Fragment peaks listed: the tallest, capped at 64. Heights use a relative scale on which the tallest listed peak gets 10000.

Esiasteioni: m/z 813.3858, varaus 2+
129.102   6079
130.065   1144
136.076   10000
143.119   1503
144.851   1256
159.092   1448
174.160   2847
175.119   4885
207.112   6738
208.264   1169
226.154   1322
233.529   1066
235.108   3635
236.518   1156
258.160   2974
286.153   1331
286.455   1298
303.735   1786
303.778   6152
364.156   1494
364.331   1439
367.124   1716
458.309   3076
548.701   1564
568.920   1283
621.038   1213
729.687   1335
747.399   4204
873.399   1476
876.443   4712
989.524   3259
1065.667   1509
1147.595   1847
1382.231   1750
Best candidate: YAEDGTIESSDLAVR
Reliability: secure
Modifications: none
Calculated monoisotopic mass: 1624.7580 Da
Explained intensity: 47%
Neutral mass: 1624.757 Da
Order taken from the database: Y1-A2, E3-D4, G5-T6, S9-D11, L12-V14
Fragment assignments:
mz,ion
136.076,Y immonium
175.119,y1
207.112,a2
235.108,b2
458.309,y4
747.399,y7
876.443,y8
989.524,y9
1147.595,y11

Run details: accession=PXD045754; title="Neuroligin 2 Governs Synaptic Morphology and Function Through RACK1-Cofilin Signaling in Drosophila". The sample comes from Drosophila melanogaster. Experimental condition: extract: affinity pull-down. Enzyme used for proteolysis: trypsin. The instrument in this experiment was Q Exactive; ions were fragmented by HCD.